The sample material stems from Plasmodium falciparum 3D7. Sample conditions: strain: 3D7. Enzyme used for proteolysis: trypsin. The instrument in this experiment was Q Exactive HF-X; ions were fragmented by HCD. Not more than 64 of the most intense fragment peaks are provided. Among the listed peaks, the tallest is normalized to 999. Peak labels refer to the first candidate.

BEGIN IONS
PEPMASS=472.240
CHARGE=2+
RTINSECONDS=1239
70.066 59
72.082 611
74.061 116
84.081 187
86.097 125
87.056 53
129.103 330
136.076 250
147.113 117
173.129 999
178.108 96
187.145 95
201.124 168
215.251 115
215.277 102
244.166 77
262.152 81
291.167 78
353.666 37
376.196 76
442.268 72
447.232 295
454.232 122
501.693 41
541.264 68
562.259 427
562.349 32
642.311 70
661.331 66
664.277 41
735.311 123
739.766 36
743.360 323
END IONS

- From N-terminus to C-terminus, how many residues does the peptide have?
  The peptide has 9 residues.

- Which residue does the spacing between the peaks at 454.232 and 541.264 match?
  It works out to 87.032, which fits serine (S) (residue mass 87.032).

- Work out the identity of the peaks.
  a2 = 173.129; V immonium = 72.082; y1-H2O = 129.103; y7 = 743.360; Y immonium = 136.076; K-NH3 immonium = 84.081; b2 = 201.124; y4 = 454.232; y1 = 147.113; a1 = 74.061; y3 = 291.167; y6 = 642.311; y5 = 541.264

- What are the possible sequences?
    TVTTSYSGK (0.99)